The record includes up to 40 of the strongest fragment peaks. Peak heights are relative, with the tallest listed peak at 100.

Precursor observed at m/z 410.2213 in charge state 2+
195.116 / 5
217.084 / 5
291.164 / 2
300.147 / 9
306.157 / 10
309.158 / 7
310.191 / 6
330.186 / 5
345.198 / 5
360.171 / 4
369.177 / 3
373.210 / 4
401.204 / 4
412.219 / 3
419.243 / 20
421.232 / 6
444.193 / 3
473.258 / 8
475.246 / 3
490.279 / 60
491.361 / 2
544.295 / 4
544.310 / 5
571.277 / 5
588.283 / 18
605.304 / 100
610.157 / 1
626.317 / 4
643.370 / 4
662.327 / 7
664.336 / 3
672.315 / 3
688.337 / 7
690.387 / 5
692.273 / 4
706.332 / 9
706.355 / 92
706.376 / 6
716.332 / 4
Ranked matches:
- LTDAIMR: 99%
Calculated mass: 818.4320 Da | Matched intensity: 72% | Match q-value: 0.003 | Protein: Trigger factor (tig, B8GX17) | Protein positions: 379-385 | Organism: Caulobacter vibrioides | Peptide ends: one end was not made by the enzyme | Residues whose order the peaks leave open: M6-R7
Fragment annotation:
| m/z | ion |
|---|---|
| 217.084 | TD internal |
| 306.157 | y2 |
| 373.210 | a4 |
| 401.204 | b4 |
| 419.243 | y3 |
| 473.258 | y4-17 |
| 490.279 | y4 |
| 588.283 | y5-17 |
| 605.304 | y5 |
| 688.337 | y6-18 |
| 706.355 | y6 |

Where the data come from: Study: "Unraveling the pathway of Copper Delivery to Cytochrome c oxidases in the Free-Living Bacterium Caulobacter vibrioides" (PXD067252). Derived from Caulobacter vibrioides NA1000. The sample: strain: NA1000; material: whole cells. The proteins had been digested by trypsin. Spectra from timsTOF Pro.